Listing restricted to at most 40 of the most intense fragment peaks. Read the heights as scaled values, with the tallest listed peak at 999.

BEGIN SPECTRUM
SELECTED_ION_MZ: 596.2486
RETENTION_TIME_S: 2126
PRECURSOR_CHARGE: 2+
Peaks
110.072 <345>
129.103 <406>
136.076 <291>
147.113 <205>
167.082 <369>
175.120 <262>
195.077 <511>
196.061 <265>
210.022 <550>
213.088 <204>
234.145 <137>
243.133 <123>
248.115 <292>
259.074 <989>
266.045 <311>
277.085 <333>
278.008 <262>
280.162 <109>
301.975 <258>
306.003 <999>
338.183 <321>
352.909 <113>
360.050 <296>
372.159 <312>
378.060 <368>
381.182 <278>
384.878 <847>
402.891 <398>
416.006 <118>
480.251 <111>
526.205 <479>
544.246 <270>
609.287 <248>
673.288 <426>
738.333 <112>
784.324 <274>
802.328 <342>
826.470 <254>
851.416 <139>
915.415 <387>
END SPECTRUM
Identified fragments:
147.113 → y1 +K
234.145 → y2 +S
381.182 → y3 +M(+15.99)
544.246 → y4 +Y
673.288 → y5 +E
802.328 → y6 +E
915.415 → y7 +L
277.085 → b2 +EM(+15.99)
129.103 → y1-H2O
609.287 → y5-CH4SO
738.333 → y6-CH4SO
784.324 → y6-H2O
851.416 → y7-CH4SO
213.088 → b2-CH4SO
259.074 → b2-H2O
372.159 → b3-H2O
136.076 → immonium Y
Plausible peptides:
  EM(+15.99)LEEYM(+15.99)SK (prob. 99%)
Elemental formula: C49H78N10O20S2; Precursor error: -0.7 ppm; Share of listed intensity explained: 40%; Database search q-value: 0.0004; Order not fixed by the main ion series: E1-M2

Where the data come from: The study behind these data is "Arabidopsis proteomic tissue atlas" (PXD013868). Species sampled: Arabidopsis thaliana. Protein digestion was performed with trypsin. MS2 spectra: HCD, acquired on Q Exactive HF.